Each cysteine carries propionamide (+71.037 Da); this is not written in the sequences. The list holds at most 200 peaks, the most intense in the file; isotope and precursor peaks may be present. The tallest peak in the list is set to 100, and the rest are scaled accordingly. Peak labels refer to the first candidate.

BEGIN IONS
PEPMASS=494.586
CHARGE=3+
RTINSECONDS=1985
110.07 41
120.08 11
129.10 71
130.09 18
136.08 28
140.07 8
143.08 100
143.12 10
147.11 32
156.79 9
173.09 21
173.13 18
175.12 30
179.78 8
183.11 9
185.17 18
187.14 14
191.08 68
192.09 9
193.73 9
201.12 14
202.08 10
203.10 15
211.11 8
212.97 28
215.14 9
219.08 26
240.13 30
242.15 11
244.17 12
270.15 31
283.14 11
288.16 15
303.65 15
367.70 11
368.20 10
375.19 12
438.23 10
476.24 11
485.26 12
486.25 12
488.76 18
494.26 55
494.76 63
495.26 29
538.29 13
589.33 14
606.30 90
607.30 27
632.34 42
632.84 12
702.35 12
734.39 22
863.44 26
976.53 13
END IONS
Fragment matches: y1 +R (175.12) | y6 (606.30) | y6^2+ (303.65) | y7 +K (734.39) | y7^2+ (367.70) | y8 +E (863.44) | y9 +I (976.53) | y9^2+ (488.76) | y10^2+ +V (538.29) | y12^2+ +ST (632.34) | b2 +SM (219.08) | a2 (191.08) | int(STV-H2O) (270.15) | int(STV) (288.16) | Imm-Y (136.08) | a2 M+1 (192.09) | y7^2+ M+1 (368.20) | y6 M+1 (607.30) | y12^2+ M+1 (632.84)
Hits: {"SMSTVIEKPGGGYR": "99%"}
Modifications: none
Elemental formula: C63H104N18O21S
Calculated monoisotopic mass: 1480.7344 Da
Explained intensity: 39%
Cleavages seen: 7 of 13
From protein: Plasma membrane calcium-transporting ATPase 4 (ATP2B4, D3K0R6)
Residues: 574-587
Taxon: Bos taurus
Measured neutral mass: 1480.736 Da
Stretches of unproven order: S1-M2, S3-T4, P9-Y13

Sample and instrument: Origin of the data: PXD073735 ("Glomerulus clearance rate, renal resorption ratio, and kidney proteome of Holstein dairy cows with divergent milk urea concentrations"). The sample is from Bos taurus. Recorded for this sample: strain: German Holstein; material: kidney cortex and medulla; medium: total mixed ration, 15% crude protein. The proteins were cleaved with trypsin. Which instrument? Q Exactive HF.